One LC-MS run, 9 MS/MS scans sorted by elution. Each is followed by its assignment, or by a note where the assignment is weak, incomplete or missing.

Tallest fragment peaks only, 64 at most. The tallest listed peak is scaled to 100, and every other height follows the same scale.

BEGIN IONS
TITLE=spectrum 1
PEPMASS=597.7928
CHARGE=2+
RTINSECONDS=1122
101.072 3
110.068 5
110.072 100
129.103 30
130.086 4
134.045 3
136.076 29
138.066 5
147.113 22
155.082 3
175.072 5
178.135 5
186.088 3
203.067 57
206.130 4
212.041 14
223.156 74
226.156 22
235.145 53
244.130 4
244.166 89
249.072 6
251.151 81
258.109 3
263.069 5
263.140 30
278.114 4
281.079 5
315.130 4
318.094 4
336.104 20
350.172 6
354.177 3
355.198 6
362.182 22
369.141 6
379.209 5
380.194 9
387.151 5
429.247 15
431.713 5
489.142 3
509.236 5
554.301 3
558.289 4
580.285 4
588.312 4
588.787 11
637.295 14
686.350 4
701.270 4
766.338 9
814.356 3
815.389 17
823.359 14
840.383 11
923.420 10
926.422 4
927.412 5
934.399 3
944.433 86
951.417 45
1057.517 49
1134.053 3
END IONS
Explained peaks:
  101.072 Imm-Q
  110.072 Imm-H
  129.103 y1-H2O
  130.086 y1-NH3
  147.113 y1
  186.088 int. GQ
  223.156 a2
  226.156 y2-H2O
  244.166 y2
  251.151 b2
  258.109 int. Q[Deamidated]Q
  315.130 int. QEG
  355.198 y3-NH3
  362.182 b3-H2O
  369.141 int. EQ[Deamidated]Q-H2O
  380.194 b3
  387.151 int. EQ[Deamidated]Q
  429.247 y4
  509.236 b4
  558.289 y5
  588.787 p-H2O(2+)
  637.295 b5
  686.350 y6
  766.338 b6
  815.389 y7
  823.359 b7
  923.420 a8
  926.422 y8-H2O
  927.412 y8-NH3
  934.399 b8-NH3
  944.433 y8
  951.417 b8
  1057.517 y9
ID: HLEQ[Deamidated]QEGQPK (98%)
Bonds covered: 9 of 9 | Species: Homo sapiens | Measured neutral mass: 1193.571 Da

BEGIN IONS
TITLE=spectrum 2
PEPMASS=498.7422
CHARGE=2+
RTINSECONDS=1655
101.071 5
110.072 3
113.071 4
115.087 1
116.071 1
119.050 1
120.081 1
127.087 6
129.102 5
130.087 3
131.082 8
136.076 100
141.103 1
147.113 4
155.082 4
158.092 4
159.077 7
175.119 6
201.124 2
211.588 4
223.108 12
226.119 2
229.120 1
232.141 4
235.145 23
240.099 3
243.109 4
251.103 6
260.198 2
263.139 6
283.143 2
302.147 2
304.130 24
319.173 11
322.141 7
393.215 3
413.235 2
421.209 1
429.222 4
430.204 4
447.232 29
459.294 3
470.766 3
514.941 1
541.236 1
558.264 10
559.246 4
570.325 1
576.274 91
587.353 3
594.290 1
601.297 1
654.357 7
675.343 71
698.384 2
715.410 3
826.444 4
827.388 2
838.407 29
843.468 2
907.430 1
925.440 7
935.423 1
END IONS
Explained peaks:
  101.071 Imm-Q
  131.082 a2
  136.076 Imm-Y
  158.092 y1-NH3
  159.077 b2
  175.119 y1
  201.124 int. VE-CO
  223.108 int. SY-CO
  229.120 int. VE
  232.141 y2
  235.145 int. YV-CO
  251.103 int. SY
  263.139 int. YV
  302.147 y3-NH3
  304.130 b3-H2O
  319.173 y3
  322.141 b3
  393.215 a4
  421.209 b4
  429.222 y4-H2O
  430.204 y4-NH3
  447.232 y4
  558.264 y5-H2O
  559.246 y5-NH3
  576.274 y5
  675.343 y6
  838.407 y7
  907.430 y8-H2O
  925.440 y8
ID: ASYVEQSGR (99%)
Bonds covered: 8 of 8 | Species: Homo sapiens | Measured neutral mass: 995.470 Da

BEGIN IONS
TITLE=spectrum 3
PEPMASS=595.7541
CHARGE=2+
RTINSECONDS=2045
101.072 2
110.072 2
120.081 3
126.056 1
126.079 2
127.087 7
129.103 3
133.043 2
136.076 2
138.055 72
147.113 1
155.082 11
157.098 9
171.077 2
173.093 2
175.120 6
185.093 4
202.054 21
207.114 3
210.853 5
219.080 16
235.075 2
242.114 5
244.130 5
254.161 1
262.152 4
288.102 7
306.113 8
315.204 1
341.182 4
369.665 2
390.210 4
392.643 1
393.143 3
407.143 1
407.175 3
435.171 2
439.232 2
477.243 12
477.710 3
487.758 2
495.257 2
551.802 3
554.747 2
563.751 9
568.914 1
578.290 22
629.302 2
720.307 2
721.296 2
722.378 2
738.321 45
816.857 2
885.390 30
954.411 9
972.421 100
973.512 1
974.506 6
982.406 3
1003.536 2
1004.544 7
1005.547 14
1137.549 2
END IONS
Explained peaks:
  101.072 Imm-Q
  120.081 Imm-F
  133.043 Imm-C(cam)
  155.082 b2-CH4SO
  175.120 y1
  219.080 b2
  235.075 int. M[Oxidation]S
  242.114 b3-CH4SO
  262.152 y2
  288.102 b3-H2O
  306.113 b3
  369.665 y6(2+)
  390.210 y3
  435.171 b4-H2O
  477.243 y4
  477.710 y8-H2O(2+)
  563.751 p-CH4SO(2+)
  578.290 y5
  720.307 y6-H2O
  721.296 y6-NH3
  738.321 y6
  885.390 y7
  954.411 y8-H2O
  972.421 y8
ID: AM[Oxidation]SFC[Carbamidomethyl]TSQSR (99%)
Bonds covered: 8 of 9 | Species: Homo sapiens | Measured neutral mass: 1189.494 Da

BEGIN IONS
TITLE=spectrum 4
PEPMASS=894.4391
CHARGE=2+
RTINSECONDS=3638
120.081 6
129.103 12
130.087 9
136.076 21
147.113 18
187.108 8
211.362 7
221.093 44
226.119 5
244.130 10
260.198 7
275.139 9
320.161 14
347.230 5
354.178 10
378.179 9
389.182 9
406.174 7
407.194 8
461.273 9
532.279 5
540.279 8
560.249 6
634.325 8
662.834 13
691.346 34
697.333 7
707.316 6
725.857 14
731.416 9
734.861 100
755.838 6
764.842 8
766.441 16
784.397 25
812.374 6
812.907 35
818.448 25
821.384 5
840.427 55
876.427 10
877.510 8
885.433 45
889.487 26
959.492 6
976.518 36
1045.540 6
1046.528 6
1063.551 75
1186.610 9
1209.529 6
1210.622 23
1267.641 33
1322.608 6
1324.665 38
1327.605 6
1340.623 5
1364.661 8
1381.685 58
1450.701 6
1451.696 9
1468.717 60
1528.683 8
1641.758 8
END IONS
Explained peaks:
  120.081 Imm-F
  129.103 y1-H2O
  130.087 y1-NH3
  136.076 Imm-Y
  147.113 y1
  187.108 int. VS
  221.093 b2
  226.119 int. GVS-H2O
  244.130 int. GVS
  260.198 y2
  320.161 b3
  347.230 y3
  389.182 b4-H2O
  407.194 b4
  461.273 y5
  532.279 y11(2+)
  560.249 b7-H2O
  634.325 y13(2+)
  662.834 y14(2+)
  691.346 y15(2+)
  707.316 b8-H2O
  725.857 y16-H2O(2+)
  731.416 y7
  734.861 y16(2+)
  755.838 b17-H2O(2+)
  764.842 b17(2+)
  784.397 y17(2+)
  812.374 b18-H2O(2+)
  812.907 y18(2+)
  818.448 y8
  821.384 b18(2+)
  885.433 p-H2O(2+)
  889.487 y9
  959.492 y10-NH3
  976.518 y10
  1045.540 y11-H2O
  1046.528 y11-NH3
  1063.551 y11
  1210.622 y12
  1267.641 y13
  1324.665 y14
  1327.605 b14
  1364.661 y15-NH3
  1381.685 y15
  1450.701 y16-H2O
  1451.696 y16-NH3
  1468.717 y16
  1528.683 b17
  1641.758 b18
ID: YGVSGGGFSSASNRGGSIK (99%)
Bonds covered: 16 of 18 | Species: Homo sapiens | Measured neutral mass: 1786.864 Da

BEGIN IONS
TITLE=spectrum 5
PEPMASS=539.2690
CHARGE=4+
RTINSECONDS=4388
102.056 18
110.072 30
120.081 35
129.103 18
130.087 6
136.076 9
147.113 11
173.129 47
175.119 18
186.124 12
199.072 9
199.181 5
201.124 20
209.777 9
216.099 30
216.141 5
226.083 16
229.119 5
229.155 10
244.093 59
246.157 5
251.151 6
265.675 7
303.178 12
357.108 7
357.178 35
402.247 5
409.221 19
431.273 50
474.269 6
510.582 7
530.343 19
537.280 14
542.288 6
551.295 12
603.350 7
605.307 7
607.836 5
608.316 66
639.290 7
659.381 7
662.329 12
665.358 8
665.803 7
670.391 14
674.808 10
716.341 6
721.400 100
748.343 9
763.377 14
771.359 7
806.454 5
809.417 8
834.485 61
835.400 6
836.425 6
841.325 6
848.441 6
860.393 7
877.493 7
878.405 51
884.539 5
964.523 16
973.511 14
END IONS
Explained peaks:
  102.056 Imm-E
  110.072 Imm-H
  120.081 Imm-F
  129.103 y1-H2O
  130.087 y1-NH3
  147.113 y1
  186.124 a2
  216.141 y4(2+)
  265.675 y5(2+)
  357.178 int. EVGA
  409.221 int. LHSA
  431.273 y4
  530.343 y5
  542.288 y10-H2O(2+)
  551.295 y10(2+)
  607.836 y11(2+)
  639.290 b11(2+)
  659.381 y6
  665.803 b12-H2O(2+)
  674.808 b12(2+)
  748.343 b13(2+)
  806.454 y7
  841.325 b7
  877.493 y8
  964.523 y9
ID: NVHM[Oxidation]NDNVLHSAFEVGARK (99%)
Bonds covered: 10 of 18 | Species: Homo sapiens | Measured neutral mass: 2153.047 Da

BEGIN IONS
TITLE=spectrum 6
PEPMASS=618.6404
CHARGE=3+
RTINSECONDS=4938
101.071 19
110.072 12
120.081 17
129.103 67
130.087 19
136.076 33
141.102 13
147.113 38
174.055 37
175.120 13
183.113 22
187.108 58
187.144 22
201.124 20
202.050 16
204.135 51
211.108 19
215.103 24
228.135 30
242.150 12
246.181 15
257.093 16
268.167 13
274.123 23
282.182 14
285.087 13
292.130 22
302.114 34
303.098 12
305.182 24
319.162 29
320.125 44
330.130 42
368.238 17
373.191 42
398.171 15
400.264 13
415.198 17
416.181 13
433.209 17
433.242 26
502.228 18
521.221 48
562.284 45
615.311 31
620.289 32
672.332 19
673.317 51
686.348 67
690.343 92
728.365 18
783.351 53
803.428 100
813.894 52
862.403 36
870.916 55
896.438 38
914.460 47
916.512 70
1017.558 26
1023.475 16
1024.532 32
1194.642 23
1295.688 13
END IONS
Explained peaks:
  129.103 y1-H2O
  130.087 y1-NH3
  136.076 Imm-Y
  147.113 y1
  187.108 y2-NH3
  204.135 y2
  211.108 b2-NH3
  228.135 b2
  319.162 y3
  416.181 y4-H2O
  521.221 y5
  620.289 y6
  728.365 y13(2+)
  783.351 y7
  813.894 y15(2+)
  862.403 y16-NH3(2+)
  870.916 y16(2+)
  896.438 y8
  1024.532 y9
  1194.642 y11
  1295.688 y12
ID: INGNC[Carbamidomethyl]TGIKIYVSDDGK (99%)
Bonds covered: 13 of 16 | Measured neutral mass: 1852.899 Da

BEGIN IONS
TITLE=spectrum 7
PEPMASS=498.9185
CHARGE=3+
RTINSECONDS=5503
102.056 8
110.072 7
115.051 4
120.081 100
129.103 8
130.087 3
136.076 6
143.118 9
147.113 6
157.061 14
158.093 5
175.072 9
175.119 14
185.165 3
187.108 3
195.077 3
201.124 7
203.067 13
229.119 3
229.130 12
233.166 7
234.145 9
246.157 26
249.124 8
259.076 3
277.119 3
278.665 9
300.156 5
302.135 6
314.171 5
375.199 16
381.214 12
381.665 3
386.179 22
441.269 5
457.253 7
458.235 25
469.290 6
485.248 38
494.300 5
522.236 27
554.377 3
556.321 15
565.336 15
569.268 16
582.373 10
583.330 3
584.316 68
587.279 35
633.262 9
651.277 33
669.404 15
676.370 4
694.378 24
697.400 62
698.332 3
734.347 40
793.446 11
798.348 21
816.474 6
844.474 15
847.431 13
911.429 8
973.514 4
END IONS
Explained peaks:
  102.056 Imm-E
  120.081 Imm-F
  158.093 y1-NH3
  175.119 y1
  229.130 y2-NH3
  246.157 y2
  249.124 int. FE-CO
  277.119 int. FE
  375.199 y3
  386.179 b3
  457.253 a4
  458.235 y4-CH4SO
  469.290 int. NRVV
  485.248 b4
  522.236 y4
  556.321 a5
  584.316 b5
  587.279 y5-CH4SO
  633.262 y5-H2O
  651.277 y5
  669.404 a6
  697.400 b6
  734.347 y6-CH4SO
  798.348 y6
  816.474 a7
  844.474 b7
  847.431 y7-CH4SO
  911.429 y7
  973.514 b8
ID: DNRVVLFEM[Oxidation]EAR (99%)
Bonds covered: 9 of 11 | Species: Homo sapiens | Measured neutral mass: 1493.734 Da

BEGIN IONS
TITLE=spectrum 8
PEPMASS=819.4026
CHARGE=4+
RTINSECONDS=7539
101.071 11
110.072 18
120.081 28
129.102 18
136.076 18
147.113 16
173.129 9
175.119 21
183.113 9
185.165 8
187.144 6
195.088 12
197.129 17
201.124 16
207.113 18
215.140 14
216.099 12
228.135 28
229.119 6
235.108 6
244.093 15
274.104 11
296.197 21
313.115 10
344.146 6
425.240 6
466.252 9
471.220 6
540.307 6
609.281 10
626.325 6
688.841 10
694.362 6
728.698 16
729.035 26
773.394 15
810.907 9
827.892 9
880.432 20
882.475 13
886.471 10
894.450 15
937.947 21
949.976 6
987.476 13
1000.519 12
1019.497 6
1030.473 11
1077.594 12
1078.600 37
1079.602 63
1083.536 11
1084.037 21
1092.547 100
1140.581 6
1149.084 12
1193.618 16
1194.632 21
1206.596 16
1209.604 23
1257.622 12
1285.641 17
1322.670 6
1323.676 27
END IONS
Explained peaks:
  101.071 Imm-Q
  110.072 Imm-H
  120.081 Imm-F
  129.102 y1-H2O
  147.113 y1
  201.124 a2
  229.119 b2
  274.104 int. GTD
  425.240 int. PLVD
  471.220 b4
  626.325 y5
  728.698 y18(3+)
  729.035 y18(3+) isotope
  773.394 y6
  880.432 y14(2+)
  886.471 y7
  937.947 y15(2+)
  987.476 y16(2+)
  1000.519 y8
  1083.536 y18-H2O(2+)
  1084.037 y18-NH3(2+)
  1092.547 y18(2+)
  1140.581 y19-NH3(2+)
  1149.084 y19(2+)
  1206.596 y20(2+)
  1285.641 y22(2+)
ID: LN[Deamidated]NQSFGTDLPLVDHQVEEHNIFHNEVK (35%); alternatively LNN[Deamidated]QSFGTDLPLVDHQVEEHNIFHNEVK (35%); alternatively LNNQ[Deamidated]SFGTDLPLVDHQVEEHNIFHNEVK (25%)
The site of the modification is ambiguous.
Species: Homo sapiens | Measured neutral mass: 3273.581 Da

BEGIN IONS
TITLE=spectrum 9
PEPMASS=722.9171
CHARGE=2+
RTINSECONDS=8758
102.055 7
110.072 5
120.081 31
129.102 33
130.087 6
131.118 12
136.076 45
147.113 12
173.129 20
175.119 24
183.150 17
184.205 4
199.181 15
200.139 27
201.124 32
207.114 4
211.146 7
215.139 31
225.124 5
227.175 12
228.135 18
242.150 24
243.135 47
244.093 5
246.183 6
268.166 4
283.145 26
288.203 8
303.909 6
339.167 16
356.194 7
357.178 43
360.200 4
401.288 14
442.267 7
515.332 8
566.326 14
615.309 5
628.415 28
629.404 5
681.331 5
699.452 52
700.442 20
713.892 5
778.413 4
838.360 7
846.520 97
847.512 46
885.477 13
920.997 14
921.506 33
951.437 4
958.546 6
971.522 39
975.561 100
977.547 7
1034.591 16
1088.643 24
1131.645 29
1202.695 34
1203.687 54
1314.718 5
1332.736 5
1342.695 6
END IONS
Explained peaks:
  102.055 Imm-E
  120.081 Imm-F
  175.119 y1
  199.181 int. LL-CO
  200.139 int. LN-CO
  215.139 int. LE-CO
  225.124 b2-NH3
  227.175 int. LL
  228.135 int. LN
  242.150 b2
  243.135 int. LE
  244.093 int. QN[Deamidated]
  288.203 y2
  339.167 b3-H2O
  357.178 b3
  401.288 y3
  515.332 y4
  628.415 y5
  699.452 y6
  846.520 y7
  958.546 y8-NH3
  975.561 y8
  1088.643 y9
  1314.718 y11-NH3
ID: LQN[Deamidated]LEFALNLLR (75%); alternatively LQ[Deamidated]NLEFALNLLR (20%)
The site of the modification is ambiguous.
Species: Homo sapiens | Measured neutral mass: 1443.820 Da

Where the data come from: Sample species: Homo sapiens. Saliva lysed in guanidine/TCEP/chloroacetamide, heated, sonicated, digested with LysC and trypsin, C18 Sep-Pak desalted; 2 h nano-LC on 50 cm C18 column, Q Exactive HF, positive mode, top12 DDA HCD. Conditions of this sample: material: stimulated saliva; extract: LysC and trypsin digest; method: nano-LC C18 reversed phase, Q Exactive HF, top12 DDA HCD. The digesting enzyme was trypsin. Spectra were acquired by HCD fragmentation.